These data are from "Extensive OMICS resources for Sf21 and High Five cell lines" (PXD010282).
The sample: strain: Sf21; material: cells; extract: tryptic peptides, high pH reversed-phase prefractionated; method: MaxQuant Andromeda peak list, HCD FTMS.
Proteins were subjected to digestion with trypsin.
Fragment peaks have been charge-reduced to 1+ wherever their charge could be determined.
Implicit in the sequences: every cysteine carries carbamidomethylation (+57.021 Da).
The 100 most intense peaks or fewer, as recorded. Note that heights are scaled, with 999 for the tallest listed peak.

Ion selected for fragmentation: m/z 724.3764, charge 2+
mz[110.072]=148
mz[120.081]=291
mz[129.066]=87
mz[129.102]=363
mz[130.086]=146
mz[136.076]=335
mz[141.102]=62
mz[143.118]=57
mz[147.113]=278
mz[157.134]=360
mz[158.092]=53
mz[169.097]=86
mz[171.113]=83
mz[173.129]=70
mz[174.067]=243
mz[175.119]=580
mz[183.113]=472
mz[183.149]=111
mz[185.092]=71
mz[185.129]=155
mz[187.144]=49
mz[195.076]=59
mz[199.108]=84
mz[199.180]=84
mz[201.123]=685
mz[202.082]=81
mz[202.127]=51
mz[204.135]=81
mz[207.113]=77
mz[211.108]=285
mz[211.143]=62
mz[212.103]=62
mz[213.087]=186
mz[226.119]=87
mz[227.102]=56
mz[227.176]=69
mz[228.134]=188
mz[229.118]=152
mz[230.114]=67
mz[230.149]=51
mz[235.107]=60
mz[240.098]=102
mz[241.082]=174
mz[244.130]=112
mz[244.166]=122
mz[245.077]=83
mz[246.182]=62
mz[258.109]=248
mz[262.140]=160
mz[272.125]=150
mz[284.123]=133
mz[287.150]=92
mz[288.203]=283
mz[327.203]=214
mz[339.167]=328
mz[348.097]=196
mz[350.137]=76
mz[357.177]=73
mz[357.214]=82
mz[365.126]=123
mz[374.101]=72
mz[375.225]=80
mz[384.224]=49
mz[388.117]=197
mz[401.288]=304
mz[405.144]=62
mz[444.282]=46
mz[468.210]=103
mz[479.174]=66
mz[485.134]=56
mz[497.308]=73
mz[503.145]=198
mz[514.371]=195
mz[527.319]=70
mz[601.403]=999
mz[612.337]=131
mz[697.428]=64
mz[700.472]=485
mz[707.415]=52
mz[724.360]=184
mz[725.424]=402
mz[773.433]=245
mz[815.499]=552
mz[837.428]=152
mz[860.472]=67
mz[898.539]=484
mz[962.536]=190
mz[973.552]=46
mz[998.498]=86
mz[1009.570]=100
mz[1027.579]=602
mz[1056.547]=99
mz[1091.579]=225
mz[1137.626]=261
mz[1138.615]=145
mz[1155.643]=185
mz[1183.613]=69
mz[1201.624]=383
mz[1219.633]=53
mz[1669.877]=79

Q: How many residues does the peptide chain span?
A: Peptide length = 12 residues.

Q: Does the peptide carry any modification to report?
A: Yes, it is modified: oxidation on M5.

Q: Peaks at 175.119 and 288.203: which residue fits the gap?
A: Observed 113.084, residue mass 113.084, matched to leucine or isoleucine (L/I).

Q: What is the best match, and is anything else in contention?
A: EVQEM[Oxidation]DVSLLLR
Est. probability: 0.99

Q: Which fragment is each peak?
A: 158.092 y1-17; 175.119 y1; 201.123 a2; 202.127 a2+i; 211.108 b2-18; 229.118 b2; 288.203 y2; 339.167 b3-18; 357.177 b3; 401.288 y3; 405.144 int QEM[Oxidation]; 468.210 b4-18; 514.371 y4; 601.403 y5; 700.472 y6; 815.499 y7; 898.539 y8-64; 962.536 y8; 1027.579 y9-64; 1091.579 y9; 1155.643 y10-64; 1201.624 y10-18; 1219.633 y10